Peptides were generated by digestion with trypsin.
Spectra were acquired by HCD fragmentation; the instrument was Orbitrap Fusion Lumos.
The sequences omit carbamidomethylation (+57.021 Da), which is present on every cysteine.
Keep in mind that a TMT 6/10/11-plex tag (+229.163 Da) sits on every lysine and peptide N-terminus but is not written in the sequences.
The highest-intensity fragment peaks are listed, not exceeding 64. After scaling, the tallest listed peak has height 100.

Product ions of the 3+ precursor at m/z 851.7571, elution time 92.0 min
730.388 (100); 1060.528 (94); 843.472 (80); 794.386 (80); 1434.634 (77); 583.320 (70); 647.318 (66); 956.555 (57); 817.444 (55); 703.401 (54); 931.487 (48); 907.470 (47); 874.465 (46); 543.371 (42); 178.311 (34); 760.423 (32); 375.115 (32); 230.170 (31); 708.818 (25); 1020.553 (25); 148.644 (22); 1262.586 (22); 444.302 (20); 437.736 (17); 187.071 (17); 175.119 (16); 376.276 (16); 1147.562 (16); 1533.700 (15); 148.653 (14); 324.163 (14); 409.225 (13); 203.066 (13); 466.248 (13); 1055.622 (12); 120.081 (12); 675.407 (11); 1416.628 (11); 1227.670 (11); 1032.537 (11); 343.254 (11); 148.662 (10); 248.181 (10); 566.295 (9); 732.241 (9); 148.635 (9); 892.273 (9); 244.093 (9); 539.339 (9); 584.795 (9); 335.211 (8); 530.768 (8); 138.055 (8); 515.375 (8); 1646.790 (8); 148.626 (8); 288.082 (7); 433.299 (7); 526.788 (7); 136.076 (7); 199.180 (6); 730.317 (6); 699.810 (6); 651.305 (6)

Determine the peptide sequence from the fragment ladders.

Taking the precursor at m/z 851.7571 with its charge of 3+, we get a neutral mass of 2552.249 Da.

Start at 19.018 (water plus a proton) and follow the y series from the C-terminus:
y1 175.119: +156.101 = R
y(n) 647.318: +472.199 = a gap, not read here
y(n) 794.386: +147.068 = F
y(n) 907.470: +113.084 = L/I
y(n) 1020.553: +113.083 = L/I
Beyond the last y ion, up to the whole peptide (MH+): 1532.70 = a gap, not read here

b ladder, starting at 1.007 for a proton, read from the N-terminus:
b1 343.254: +342.247 = L/I with the terminal +229.16
b2 444.302: +101.048 = T
b3 543.371: +99.069 = V
b4 703.401: +160.030 = C(+57.02)
b5 760.423: +57.022 = G
b6 817.444: +57.021 = G
b7 874.465: +57.021 = G
b8 931.487: +57.022 = G
b9 1060.528: +129.041 = E
b10 1147.562: +87.034 = S
b11 1262.586: +115.024 = D
b13 1434.634: +172.048 = a gap consistent with D + G
b14 1533.700: +99.066 = V
b15 1646.790: +113.090 = L/I

These singly charged ions give only part of the sequence: LTVCGGGGESD(172.048 Da)VLLF(472.199 Da)R. Mass does not tell L from I, so L stands for either.

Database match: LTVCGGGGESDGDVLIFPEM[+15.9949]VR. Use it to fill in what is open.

GD weighs 172.048, for the gap of 172.048.
PEM[+15.9949]V weighs 472.199, for the gap of 472.199.
Calculated mass 2552.245 Da; observed 2552.249 Da.

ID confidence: near certain, 99%
Peak identities: [(120.08, "immonium F"), (175.12, "y1"), (187.07, "internal-GE"), (203.07, "internal-SD"), (230.17, "cleaved tag"), (244.09, "internal-GGE"), (288.08, "internal-DGD"), (324.16, "y5^2"), (343.25, "b1"), (375.12, "internal-SDGD"), (444.30, "b2"), (515.38, "a3"), (543.37, "b3"), (583.32, "y5-CH4SO"), (647.32, "y5"), (675.41, "a4"), (703.40, "b4"), (730.39, "y6-CH4SO"), (760.42, "b5"), (794.39, "y6"), (817.44, "b6"), (843.47, "y7-CH4SO"), (874.47, "b7"), (907.47, "y7"), (931.49, "b8"), (956.56, "y8-CH4SO"), (1020.55, "y8"), (1032.54, "a9"), (1055.62, "y9-CH4SO"), (1060.53, "b9"), (1147.56, "b10"), (1227.67, "y11-CH4SO"), (1262.59, "b11"), (1416.63, "b13-H2O"), (1434.63, "b13"), (1533.70, "b14"), (1646.79, "b15")]